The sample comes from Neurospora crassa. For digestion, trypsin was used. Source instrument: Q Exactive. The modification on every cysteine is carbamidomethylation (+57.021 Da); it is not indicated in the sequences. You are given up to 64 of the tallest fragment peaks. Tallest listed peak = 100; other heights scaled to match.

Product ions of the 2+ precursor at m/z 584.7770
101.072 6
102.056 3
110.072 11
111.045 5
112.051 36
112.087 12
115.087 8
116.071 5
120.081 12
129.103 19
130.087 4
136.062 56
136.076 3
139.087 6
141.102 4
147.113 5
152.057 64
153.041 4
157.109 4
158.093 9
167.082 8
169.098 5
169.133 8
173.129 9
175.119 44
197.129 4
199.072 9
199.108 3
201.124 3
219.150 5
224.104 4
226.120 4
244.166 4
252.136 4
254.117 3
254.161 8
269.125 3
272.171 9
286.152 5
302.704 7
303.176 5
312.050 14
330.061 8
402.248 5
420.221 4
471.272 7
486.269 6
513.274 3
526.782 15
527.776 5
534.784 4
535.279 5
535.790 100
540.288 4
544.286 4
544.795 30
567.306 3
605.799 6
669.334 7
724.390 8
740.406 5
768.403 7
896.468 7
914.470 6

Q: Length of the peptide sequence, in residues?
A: Number of residues: 9.

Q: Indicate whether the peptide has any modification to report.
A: Yes; acetylation on the N-terminus and phosphorylation on S6.

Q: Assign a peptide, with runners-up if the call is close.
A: [Acetyl]-SSLRNS[Phospho]VQR
Confidence: 0.98
Other contenders: none close

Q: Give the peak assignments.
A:
imm. Q 101.072
a1 102.056
imm. R-17 112.087
y1-18 157.109
y1-17 158.093
y1 175.119
b2-18 199.072
y2-17 286.152
y2 303.176
y3 402.248
y4-98 471.272
b4 486.269
precursor-98(2+) 535.790
b6-98 669.334
b7-98 768.403
b8-98 896.468